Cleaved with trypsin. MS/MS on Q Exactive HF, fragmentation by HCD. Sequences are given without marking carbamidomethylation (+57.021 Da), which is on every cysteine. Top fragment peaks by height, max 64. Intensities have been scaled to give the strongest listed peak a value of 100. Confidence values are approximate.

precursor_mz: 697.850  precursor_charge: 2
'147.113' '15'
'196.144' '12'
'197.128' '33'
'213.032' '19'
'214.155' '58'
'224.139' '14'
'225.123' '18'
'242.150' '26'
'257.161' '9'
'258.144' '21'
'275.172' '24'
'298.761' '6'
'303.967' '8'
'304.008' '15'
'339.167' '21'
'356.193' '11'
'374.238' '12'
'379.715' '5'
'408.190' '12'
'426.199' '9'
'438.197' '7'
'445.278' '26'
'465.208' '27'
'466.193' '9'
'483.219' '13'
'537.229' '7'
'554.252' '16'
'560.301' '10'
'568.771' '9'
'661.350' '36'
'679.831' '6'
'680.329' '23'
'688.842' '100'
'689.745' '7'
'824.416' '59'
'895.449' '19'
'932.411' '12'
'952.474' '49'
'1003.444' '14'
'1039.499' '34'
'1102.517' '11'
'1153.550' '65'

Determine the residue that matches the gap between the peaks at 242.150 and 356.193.
The match is asparagine (N): gap 114.043, residue mass 114.043.

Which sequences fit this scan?
QLNSGAYTDAVQK, probability 99%

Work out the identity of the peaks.
y1	147.11
a2	214.16
b2-H2O	224.14
b2-NH3	225.12
b2	242.15
y2-H2O	257.16
y2-NH3	258.14
y2	275.17
b3-NH3	339.17
b3	356.19
y3	374.24
b4-NH3	426.20
y4	445.28
b5-NH3	483.22
b6-NH3	554.25
y5	560.30
y11-NH3^2+	568.77
y6	661.35
precursor-H2O^2+	688.84
y7	824.42
y8	895.45
b9-H2O	932.41
y9	952.47
b10-H2O	1003.44
y10	1039.50
b11-H2O	1102.52
y11	1153.55

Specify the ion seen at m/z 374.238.
The peak at m/z 374.238 belongs to y3, i.e. the last 3 residues (VQK), charge 1+.